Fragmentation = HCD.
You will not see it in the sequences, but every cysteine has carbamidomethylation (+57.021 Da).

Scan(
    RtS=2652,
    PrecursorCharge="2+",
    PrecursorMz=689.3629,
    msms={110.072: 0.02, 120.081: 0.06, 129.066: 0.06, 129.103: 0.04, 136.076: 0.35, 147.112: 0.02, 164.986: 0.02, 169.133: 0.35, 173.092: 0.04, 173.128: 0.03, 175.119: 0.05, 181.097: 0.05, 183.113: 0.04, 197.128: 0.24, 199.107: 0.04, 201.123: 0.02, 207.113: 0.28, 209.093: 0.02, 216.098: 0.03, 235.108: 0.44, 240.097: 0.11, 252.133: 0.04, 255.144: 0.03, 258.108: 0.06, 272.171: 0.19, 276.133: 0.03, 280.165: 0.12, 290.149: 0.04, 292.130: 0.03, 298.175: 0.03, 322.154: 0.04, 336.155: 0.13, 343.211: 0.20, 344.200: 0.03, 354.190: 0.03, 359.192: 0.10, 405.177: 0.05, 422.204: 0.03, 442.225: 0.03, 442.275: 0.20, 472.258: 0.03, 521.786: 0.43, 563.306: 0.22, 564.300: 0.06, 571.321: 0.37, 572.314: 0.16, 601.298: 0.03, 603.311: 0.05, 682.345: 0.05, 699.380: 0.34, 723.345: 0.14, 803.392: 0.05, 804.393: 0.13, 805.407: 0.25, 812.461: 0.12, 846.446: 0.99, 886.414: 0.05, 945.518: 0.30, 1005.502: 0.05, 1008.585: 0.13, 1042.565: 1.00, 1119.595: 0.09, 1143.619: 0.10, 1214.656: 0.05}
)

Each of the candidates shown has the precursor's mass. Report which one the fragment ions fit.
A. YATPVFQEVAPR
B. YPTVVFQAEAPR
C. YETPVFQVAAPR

A, which is YATPVFQEVAPR.

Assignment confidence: high, 99%
Fragment matches: 175.119: y1, 272.171: y2, 343.211: y3, 442.275: y4, 571.321: y5, 699.380: y6, 846.446: y7, 945.518: y8, 1042.565: y9, 521.786: y9^2+, 1143.619: y10, 572.314: y10^2+, 1214.656: y11, 235.108: b2, 336.155: b3, 255.144: y2-NH3, 682.345: y6-NH3, 563.306: y10-H2O^2+, 207.113: a2, 169.133: int. PV-CO, 173.092: int. AT, 181.097: int. TP-H2O, 197.128: int. PV, 199.107: int. TP, 240.097: int. QE-H2O, 258.108: int. QE, 276.133: int. FQ, 280.165: int. TPV-H2O, 298.175: int. TPV, 405.177: int. FQE, 472.258: int. PVFQ, 601.298: int. PVFQE, 120.081: immonium F, 136.076: immonium Y